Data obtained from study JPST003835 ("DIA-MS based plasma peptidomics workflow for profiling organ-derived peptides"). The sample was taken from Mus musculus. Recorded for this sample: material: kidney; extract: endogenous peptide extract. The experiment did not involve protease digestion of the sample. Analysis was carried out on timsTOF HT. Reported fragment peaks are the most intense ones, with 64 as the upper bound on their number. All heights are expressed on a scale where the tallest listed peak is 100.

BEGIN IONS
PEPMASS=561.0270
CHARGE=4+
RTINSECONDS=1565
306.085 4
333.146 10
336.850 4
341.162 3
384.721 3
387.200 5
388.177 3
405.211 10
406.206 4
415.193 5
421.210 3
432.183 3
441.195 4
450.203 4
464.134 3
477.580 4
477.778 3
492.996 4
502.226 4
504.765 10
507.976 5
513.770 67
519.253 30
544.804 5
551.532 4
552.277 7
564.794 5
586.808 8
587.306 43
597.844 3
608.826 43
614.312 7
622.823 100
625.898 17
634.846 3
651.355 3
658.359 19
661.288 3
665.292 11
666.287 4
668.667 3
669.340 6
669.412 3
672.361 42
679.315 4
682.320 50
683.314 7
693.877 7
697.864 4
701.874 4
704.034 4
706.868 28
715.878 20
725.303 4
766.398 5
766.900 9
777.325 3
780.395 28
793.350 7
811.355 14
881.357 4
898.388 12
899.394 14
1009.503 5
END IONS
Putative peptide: EEGVRRALDFAVSEYNKGSN (90%)
Modified residues: none
Chemical formula: C95H149N29O34
Intensity explained: 67%
Bonds covered: 8 of 19
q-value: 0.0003
Protein: Cystatin-C (Cst3, P21460)
Assignments:
mz,ion
333.146,y6-NH3++
387.200,y4-H2O
388.177,y4-NH3
405.211,y4
406.206,internal-YNK
477.580,b13+++
502.226,y5-NH3
504.765,b9-H2O++
513.770,b9++
519.253,y5
587.306,b10++
614.312,b11-NH3++
622.823,b11++
665.292,y6-NH3
672.361,b12++
682.320,y6
706.868,b13-H2O++
715.878,b13++
780.395,b14++
793.350,y7-H2O
811.355,y7
881.357,y8-NH3
898.388,y8
1009.503,b9-NH3